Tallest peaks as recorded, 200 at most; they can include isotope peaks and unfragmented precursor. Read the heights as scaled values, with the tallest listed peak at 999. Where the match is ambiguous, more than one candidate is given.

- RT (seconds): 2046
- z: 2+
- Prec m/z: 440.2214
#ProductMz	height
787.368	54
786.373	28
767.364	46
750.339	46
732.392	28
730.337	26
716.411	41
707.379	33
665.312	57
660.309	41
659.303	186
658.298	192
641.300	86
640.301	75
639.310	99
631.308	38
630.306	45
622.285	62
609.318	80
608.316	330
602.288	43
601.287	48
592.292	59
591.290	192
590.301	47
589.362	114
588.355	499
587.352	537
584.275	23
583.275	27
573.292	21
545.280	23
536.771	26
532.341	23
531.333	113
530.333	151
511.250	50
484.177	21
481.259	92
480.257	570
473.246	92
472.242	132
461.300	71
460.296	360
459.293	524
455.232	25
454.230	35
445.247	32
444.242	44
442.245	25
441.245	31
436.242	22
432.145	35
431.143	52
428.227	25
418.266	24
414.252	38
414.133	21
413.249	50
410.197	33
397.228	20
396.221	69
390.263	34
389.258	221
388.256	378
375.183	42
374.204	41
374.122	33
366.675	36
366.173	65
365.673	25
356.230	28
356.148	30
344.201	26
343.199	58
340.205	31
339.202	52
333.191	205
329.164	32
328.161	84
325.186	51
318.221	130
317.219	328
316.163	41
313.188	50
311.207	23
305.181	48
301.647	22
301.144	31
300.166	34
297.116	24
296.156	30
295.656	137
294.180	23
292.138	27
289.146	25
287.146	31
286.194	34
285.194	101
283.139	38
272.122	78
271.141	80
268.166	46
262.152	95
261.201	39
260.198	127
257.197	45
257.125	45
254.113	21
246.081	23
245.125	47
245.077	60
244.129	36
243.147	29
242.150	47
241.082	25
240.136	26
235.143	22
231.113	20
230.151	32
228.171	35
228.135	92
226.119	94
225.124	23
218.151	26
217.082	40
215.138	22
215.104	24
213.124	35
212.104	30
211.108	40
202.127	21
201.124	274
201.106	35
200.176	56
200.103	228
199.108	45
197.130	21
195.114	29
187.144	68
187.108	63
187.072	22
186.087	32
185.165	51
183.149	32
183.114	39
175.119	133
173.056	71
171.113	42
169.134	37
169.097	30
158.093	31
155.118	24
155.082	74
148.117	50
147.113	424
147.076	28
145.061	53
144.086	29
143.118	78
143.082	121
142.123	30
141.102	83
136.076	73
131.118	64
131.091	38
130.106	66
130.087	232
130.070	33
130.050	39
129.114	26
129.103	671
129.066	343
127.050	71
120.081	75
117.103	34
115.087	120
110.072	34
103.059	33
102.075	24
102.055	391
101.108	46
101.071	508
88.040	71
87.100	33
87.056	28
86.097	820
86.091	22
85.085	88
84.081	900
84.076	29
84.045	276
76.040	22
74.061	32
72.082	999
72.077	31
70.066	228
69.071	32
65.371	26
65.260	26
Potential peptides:
* GDVQFASR (confidence 0.99)
Modified residues: none; Monoisotopic mass: 878.4246 Da; Mass error: +4.1 ppm; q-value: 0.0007; Protein match: Tetratricopeptide repeat domain protein (PBR_1066, D8DUP6); Residues the ladder does not order: G1-D2
Ions assigned: 72.082 [Imm-V], 84.045 [Imm-Q-NH3], 88.040 [Imm-D], 101.071 [Imm-Q], 102.075 [Imm-Q iso1], 120.081 [Imm-F], 129.114 [Imm-R], 145.061 [a2], 158.093 [y1-NH3], 173.056 [b2], 175.119 [y1], 244.129 [a3], 245.125 [y2-NH3], 254.113 [b3-H2O], 262.152 [y2], 272.122 [b3], 295.656 [y5-H2O++], 296.156 [y5-H2O++ iso1], 316.163 [y3-NH3], 333.191 [y3], 480.257 [y4], 481.259 [y4 iso1], 590.301 [y5-H2O], 591.290 [y5-NH3], 592.292 [y5-NH3 iso1], 608.316 [y5], 609.318 [y5 iso1], 707.379 [y6]

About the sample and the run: In terms of species, the sample is from Segatella baroniae B14. enzyme=trypsin. The peptide ions were fragmented by HCD; the mass spectrometer was Q Exactive HF.